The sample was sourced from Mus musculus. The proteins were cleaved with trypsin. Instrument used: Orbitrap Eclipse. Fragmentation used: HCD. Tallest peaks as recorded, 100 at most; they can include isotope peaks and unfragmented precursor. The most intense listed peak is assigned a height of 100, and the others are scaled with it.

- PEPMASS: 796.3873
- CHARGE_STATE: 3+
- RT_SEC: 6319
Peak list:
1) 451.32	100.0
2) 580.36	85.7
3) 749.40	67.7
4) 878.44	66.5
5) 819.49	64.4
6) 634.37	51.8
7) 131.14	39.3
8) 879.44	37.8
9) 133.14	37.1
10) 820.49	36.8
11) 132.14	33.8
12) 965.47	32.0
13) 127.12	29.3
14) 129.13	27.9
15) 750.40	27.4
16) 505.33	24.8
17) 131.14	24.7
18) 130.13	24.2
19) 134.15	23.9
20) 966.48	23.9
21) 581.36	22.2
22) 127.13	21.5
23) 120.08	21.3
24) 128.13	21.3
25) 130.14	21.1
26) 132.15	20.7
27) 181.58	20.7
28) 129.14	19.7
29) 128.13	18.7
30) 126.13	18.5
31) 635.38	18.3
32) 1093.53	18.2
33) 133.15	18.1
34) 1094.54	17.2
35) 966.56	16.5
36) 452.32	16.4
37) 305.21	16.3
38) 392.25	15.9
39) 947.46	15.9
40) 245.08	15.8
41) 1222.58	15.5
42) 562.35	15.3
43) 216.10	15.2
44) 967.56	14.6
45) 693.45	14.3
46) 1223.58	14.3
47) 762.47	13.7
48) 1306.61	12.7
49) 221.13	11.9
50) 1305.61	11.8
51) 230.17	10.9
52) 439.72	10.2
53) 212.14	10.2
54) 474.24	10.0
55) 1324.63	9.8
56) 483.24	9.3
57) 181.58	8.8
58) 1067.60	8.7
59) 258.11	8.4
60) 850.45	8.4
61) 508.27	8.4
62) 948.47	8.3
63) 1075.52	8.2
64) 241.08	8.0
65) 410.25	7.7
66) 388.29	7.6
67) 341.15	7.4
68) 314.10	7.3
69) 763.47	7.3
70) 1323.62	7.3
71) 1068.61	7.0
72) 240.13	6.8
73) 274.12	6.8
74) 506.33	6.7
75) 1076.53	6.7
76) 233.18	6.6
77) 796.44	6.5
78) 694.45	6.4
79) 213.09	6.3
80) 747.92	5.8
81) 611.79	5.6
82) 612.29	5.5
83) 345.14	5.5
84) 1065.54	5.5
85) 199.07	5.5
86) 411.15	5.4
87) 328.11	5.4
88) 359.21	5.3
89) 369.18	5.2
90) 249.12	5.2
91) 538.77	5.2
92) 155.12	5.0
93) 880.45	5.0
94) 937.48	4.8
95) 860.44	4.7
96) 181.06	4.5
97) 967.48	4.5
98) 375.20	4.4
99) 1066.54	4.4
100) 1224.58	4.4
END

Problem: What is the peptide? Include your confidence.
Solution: (+304.21)-SLEDESQETFGS(+79.97)LEK(+304.21) [99%]

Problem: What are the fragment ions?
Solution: 120.08: immonium F | 126.13: reporter | 127.12: reporter | 127.13: reporter | 128.13: reporter | 128.13: reporter | 129.13: reporter | 129.14: reporter | 130.13: reporter | 130.14: reporter | 131.14: reporter | 131.14: reporter | 132.14: reporter | 132.15: reporter | 133.14: reporter | 133.15: reporter | 134.15: reporter | 216.10: int SQ | 221.13: int TF-28 | 245.08: int ED | 249.12: int TF | 258.11: int QE | 305.21: tag ion | 345.14: int ESQ | 392.25: b1 | 410.25: y5-98^2 | 451.32: y1 | 452.32: y1 13C | 505.33: b2 | 506.33: b2 13C | 562.35: y2-18 | 580.36: y2 | 581.36: y2 13C | 634.37: b3 | 635.38: b3 13C | 693.45: y3 | 694.45: y3 13C | 749.40: b4 | 750.40: b4 13C | 762.47: y4-98 | 763.47: y4-98 13C | 819.49: y5-98 | 820.49: y5-98 13C | 850.45: a5 | 860.44: y4 | 878.44: b5 | 879.44: b5 13C | 880.45: b5 13C2 | 937.48: a6 | 947.46: b6-18 | 948.47: b6-18 13C | 965.47: b6 | 966.48: b6 13C | 966.56: y6-98 | 967.48: b6 13C2 | 967.56: y6-98 13C | 1065.54: a7 | 1066.54: a7 13C | 1067.60: y7-98 | 1068.61: y7-98 13C | 1075.52: b7-18 | 1076.53: b7-18 13C | 1093.53: b7 | 1094.54: b7 13C | 1222.58: b8 | 1223.58: b8 13C | 1224.58: b8 13C2 | 1305.61: b9-18 | 1306.61: b9-18 13C | 1323.62: b9 | 1324.63: b9 13C

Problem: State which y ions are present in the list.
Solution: y1, y2, y3 and y4.

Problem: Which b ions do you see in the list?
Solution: b1, b2, b3, b4, b5, b6, b7, b8 and b9.

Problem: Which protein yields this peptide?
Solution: Nestin (Nes, Q6P5H2), residues 1010 to 1024.